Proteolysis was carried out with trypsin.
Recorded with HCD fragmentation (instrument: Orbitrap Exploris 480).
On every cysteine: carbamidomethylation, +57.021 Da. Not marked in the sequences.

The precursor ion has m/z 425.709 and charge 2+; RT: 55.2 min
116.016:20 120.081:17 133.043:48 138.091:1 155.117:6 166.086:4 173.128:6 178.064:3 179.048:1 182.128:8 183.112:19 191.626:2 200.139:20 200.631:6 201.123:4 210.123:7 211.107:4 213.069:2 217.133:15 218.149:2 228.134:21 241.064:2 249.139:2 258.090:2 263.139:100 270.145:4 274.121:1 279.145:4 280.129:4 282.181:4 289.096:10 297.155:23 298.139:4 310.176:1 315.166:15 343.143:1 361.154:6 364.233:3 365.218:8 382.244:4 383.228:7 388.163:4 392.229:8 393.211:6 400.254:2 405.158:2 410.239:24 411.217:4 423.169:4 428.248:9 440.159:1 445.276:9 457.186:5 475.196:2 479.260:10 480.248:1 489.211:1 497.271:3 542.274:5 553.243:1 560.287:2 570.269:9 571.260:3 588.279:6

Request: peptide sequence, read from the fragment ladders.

With a charge of 2+, the precursor at m/z 425.709 amounts to 849.403 Da as a neutral molecule.

In the y series, reading runs from the C-terminus and begins at water plus a proton (19.018):
y1 166.086: +147.068 = F
y2 263.139: +97.053 = P
y3 423.169: +160.030 = C(+57.02)
MH+ - last y ion: 427.24 = a stretch that the mass alone does not identify

b ladder, starting at 1.007 for a proton, read from the N-terminus:
b2 228.134: +227.127 = possibly A + R, or L/I + N, or Q + V
b3 315.166: +87.032 = S
b4 428.248: +113.082 = L/I
b5 588.279: +160.031 = C(+57.02)
From: last b ion; to: whole peptide (MH+ - H2O); difference: 244.12 = possibly F + P, or L/I + M

Partial sequence: [gap 227.127]SLCPF. L = Leu or Ile.

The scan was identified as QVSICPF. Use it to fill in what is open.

227.127: QV, 227.127 by calculation
The whole peptide comes to 849.405 Da, against 849.403 measured.

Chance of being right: 0.95
Fragment ions:
* 166.086 = y1
* 263.139 = y2
* 423.169 = y3
* 228.134 = b2
* 315.166 = b3
* 428.248 = b4
* 588.279 = b5
* 405.158 = y3-H2O
* 210.123 = b2-H2O
* 211.107 = b2-NH3
* 297.155 = b3-H2O
* 298.139 = b3-NH3
* 410.239 = b4-H2O
* 570.269 = b5-H2O
* 200.139 = a2
* 400.254 = a4
* 560.287 = a5
* 173.128 = SI-CO internal
* 183.112 = SI-H2O internal
* 201.123 = SI internal
* 258.090 = CP internal
* 274.121 = IC internal
* 343.143 = SIC-H2O internal
* 361.154 = SIC internal
* 120.081 = immonium F
* 133.043 = immonium C(cam)